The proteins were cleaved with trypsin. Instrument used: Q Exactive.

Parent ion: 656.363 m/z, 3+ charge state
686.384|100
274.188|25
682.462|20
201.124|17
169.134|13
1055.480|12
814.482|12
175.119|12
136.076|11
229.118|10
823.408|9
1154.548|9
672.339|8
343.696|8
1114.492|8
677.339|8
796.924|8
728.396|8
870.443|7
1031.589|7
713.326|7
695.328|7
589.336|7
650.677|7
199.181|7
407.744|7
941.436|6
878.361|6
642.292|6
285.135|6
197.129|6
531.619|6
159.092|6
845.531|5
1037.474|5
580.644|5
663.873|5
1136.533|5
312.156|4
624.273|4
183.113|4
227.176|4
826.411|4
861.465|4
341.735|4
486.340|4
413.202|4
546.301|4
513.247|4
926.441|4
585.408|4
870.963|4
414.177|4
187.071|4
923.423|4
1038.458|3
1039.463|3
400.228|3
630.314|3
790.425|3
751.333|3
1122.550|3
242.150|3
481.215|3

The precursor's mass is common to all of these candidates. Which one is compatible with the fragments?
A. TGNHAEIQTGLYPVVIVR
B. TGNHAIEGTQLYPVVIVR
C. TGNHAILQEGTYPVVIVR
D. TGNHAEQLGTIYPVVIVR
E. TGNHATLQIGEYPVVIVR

Option E.

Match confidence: very high
Peak annotations: y1 +R (175.119) | y2 +V (274.188) | y4 +VI (486.340) | y5 +V (585.408) | y6 +P (682.462) | y6^2 (341.735) | y7 +Y (845.531) | y9 +GE (1031.589) | b5 (481.215) | b8 +TLQ (823.408) | b11 +IGE (1122.550) | b7-H2O (677.339) | Y immonium (136.076)
Further peaks fit a co-eluting peptide: RFDDDASAVQALMSGQVR/3 at m/z 655.99, with y5 (546.301) | y7 (790.425) | y8 (861.465) | b8 (878.361)